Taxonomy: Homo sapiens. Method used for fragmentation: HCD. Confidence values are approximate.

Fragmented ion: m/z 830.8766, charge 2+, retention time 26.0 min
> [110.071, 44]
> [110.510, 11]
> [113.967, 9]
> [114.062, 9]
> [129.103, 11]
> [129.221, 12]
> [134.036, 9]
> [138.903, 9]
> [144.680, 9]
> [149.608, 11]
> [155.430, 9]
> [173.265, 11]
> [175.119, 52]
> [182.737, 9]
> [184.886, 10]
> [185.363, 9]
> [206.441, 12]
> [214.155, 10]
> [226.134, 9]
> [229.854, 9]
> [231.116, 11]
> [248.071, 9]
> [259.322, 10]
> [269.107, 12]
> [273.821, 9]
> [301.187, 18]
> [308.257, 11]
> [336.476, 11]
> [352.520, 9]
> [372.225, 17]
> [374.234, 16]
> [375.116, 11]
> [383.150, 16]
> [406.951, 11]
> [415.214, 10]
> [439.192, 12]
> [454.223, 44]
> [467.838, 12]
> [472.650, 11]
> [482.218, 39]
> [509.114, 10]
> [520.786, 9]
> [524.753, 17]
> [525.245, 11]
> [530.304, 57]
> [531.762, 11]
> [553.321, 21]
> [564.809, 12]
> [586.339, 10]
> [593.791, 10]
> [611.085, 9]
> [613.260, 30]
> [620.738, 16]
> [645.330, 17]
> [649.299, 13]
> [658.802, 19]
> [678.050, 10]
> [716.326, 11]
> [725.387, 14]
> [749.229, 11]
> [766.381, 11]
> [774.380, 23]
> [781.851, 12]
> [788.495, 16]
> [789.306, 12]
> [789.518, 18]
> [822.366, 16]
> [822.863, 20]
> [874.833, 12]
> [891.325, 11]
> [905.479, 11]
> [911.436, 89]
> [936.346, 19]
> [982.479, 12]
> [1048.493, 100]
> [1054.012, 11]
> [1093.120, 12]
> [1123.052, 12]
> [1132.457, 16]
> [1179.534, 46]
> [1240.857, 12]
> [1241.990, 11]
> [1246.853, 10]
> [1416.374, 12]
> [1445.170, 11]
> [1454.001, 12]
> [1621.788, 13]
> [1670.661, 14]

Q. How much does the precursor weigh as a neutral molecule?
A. Multiplying (m/z − 1.00728) by 2 gives a neutral mass of 1659.739 Da.

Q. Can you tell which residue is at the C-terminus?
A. R (arginine).

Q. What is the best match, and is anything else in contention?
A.
* VMNHMHHEDQQVR (99%)

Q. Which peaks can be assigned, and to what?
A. 1048.493 y8; 911.436 y7; 530.304 y4; 175.119 y1; 1179.534 y9; 110.071 imm H; 454.223 a4; 482.218 b4; 613.260 b5; 774.380 y6; 822.863 prec-NH3^2 iso1; 658.802 y10^2; 645.330 y5; 524.753 y8^2; 383.150 internal MNH; 822.366 prec-NH3^2; 231.116 b2

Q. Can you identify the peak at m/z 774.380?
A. The peak at m/z 774.380 is assigned to y6, which represents the last 6 residues (EDQQVR), charge 1+.

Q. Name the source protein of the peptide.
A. V-type proton ATPase subunit H (ATP6V1H, Q9UI12), residues 437 to 449.

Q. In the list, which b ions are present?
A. b2, b4 and b5.